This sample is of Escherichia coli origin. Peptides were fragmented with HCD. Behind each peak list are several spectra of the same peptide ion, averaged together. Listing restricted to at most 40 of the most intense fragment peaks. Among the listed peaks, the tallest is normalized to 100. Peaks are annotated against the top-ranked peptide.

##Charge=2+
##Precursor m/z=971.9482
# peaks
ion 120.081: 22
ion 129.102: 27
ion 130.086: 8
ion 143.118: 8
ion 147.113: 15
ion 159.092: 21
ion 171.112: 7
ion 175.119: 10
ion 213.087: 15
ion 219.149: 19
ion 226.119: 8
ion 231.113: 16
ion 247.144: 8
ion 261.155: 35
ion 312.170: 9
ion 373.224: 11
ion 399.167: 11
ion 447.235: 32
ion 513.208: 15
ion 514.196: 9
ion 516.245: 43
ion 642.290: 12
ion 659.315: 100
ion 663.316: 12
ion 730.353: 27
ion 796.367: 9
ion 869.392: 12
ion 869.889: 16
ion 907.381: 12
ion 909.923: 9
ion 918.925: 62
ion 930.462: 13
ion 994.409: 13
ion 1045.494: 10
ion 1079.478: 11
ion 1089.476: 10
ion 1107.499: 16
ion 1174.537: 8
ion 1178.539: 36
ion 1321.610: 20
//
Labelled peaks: 147.113 [y1] | 261.155 [y2] | 447.235 [y3] | 659.315 [y5] | 730.353 [y6] | 930.462 [y8] | 1045.494 [y9] | 1174.537 [y10] | 1321.610 [y11] | 247.144 [b2] | 129.102 [y1-H2O] | 130.086 [y1-NH3] | 642.290 [y5-NH3] | 219.149 [a2] | 213.087 [int(PD)] | 399.167 [int(PDW)] | 513.208 [int(PDWN)] | 120.081 [Imm-F] | 159.092 [Imm-W]
Call: VFM[Oxidation]A[Trimethyl]DFEDSLAPDWNK (firm, 99%)
Calculated monoisotopic mass: 1941.8819 Da | Cleavages seen: 10 of 15 | Protein: Malate synthase A (aceB, P08997) | Residues: 113-128 | Protein's organism: Escherichia coli